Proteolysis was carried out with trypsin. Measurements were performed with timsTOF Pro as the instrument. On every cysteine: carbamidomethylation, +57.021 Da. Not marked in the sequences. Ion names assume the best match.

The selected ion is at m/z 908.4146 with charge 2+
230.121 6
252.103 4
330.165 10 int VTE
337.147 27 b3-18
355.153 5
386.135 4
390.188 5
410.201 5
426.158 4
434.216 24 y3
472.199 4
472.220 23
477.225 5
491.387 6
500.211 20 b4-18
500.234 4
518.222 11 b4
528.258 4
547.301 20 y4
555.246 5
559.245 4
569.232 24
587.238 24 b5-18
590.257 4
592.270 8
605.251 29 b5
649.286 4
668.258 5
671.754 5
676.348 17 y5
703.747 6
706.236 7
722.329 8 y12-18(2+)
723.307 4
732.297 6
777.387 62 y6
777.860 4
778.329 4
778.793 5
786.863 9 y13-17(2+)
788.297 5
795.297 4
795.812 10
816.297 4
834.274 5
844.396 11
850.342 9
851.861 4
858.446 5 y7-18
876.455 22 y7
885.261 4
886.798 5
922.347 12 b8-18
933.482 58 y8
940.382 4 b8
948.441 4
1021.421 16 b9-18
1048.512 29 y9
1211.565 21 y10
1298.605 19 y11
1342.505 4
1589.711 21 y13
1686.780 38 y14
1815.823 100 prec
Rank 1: EPQYSYDGVTELCVR (confident, 99%)
Monoisotopic mass: 1814.8145 Da | Matched intensity: 71% | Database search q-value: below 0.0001